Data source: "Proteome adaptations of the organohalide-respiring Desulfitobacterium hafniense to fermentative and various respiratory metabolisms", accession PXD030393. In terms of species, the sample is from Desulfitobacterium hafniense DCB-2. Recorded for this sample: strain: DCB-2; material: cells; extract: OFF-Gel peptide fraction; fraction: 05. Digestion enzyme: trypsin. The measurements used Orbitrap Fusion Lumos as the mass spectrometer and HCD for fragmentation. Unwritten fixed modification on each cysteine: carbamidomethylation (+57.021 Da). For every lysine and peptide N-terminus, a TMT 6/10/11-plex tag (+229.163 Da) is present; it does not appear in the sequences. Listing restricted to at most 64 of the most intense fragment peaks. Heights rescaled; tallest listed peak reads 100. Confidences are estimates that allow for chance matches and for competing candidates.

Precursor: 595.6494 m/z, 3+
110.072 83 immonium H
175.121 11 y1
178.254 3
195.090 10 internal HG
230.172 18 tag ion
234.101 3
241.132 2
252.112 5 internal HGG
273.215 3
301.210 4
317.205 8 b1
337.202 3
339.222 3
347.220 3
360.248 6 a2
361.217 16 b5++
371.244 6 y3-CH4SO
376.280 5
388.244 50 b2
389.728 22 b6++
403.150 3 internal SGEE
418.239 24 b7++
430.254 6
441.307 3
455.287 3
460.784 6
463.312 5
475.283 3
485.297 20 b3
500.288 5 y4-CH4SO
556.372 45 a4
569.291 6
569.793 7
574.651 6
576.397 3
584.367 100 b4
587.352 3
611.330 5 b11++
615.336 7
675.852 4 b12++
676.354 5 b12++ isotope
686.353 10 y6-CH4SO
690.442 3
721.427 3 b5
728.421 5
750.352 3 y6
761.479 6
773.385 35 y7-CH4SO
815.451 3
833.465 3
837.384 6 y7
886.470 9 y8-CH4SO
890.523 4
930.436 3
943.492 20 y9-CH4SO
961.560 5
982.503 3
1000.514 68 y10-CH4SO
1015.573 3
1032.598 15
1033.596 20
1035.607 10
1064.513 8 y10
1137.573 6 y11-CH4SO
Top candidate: SAPVHGGISGEELM[Oxidation]R
Probability: 99%
Theoretical neutral mass: 1783.9090 Da | Matched intensity: 78% | Cleavages seen: 12 of 14 | Protein's organism: Desulfitobacterium hafniense | Specificity: one end was not made by the enzyme | Residues whose order the peaks leave open: G10-E11, L13-M14